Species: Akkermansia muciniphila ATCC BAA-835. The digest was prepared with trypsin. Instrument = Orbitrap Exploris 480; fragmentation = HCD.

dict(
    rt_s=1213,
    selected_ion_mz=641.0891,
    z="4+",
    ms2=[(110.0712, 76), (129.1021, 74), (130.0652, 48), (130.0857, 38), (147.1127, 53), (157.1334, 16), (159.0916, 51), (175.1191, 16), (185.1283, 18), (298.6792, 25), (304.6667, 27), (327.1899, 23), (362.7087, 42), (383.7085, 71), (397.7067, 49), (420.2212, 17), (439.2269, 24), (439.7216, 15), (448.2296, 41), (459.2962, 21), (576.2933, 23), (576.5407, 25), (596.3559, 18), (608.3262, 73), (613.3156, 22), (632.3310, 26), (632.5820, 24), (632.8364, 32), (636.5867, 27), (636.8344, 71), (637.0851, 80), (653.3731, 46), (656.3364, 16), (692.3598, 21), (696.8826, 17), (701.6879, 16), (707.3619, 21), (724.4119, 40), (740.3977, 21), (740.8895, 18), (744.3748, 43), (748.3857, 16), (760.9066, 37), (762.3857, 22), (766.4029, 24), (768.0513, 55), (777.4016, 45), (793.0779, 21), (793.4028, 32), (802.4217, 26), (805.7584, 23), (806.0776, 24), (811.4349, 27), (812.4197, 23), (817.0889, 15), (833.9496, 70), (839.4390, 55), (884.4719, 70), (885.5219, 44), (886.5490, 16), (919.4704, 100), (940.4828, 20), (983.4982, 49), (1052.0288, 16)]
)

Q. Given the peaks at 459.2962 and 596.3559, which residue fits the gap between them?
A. Peak-to-peak difference 137.0597; matches histidine (H), residue mass 137.0589.

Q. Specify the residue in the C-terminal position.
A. It is lysine (K).

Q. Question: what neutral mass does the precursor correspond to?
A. 2560.327 Da [(m/z − 1.00728) × 4].

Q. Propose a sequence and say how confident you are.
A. HRVTNWTLLRDQTTDAGHQALK (99%)

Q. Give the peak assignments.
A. 147.11 = y1, 459.30 = y4, 596.36 = y5, 298.68 = y5 2+, 653.37 = y6, 327.19 = y6 2+, 724.41 = y7, 362.71 = y7 2+, 839.44 = y8, 420.22 = y8 2+, 940.48 = y9, 777.40 = y14 2+, 833.95 = y15 2+, 884.47 = y16 2+, 608.33 = b5, 304.67 = b5 2+, 397.71 = b6 2+, 448.23 = b7 2+, 696.88 = b11 2+, 760.91 = b12 2+, 811.43 = b13 2+, 919.47 = b15 2+, 613.32 = b15 3+, 983.50 = b17 2+, 1052.03 = b18 2+, 701.69 = b18 3+, 744.37 = b19 3+, 768.05 = b20 3+, 129.10 = y1-H2O, 130.09 = y1-NH3, 576.29 = y11-H2O 2+, 439.23 = b7-H2O 2+, 439.72 = b7-NH3 2+, 802.42 = b13-H2O 2+, 636.59 = precursor-H2O 4+, 636.83 = precursor-NH3 4+, 157.13 = int(AL-CO), 185.13 = int(AL), 110.07 = immonium H, 159.09 = immonium W, 637.09 = precursor-NH3 4+ isotope

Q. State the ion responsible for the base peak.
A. m/z 919.4704 is labelled b15 2+, which refers to the first 15 residues (HRVTNWTLLRDQTTD), charge 2+.

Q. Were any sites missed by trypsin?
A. 2 (after R2 and R10).

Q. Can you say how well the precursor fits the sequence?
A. Referenced to the computed m/z of 641.0887, the error is +0.6 ppm.

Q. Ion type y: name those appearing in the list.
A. y1, y4, y5, y6, y7, y8, y9, y14, y15 and y16.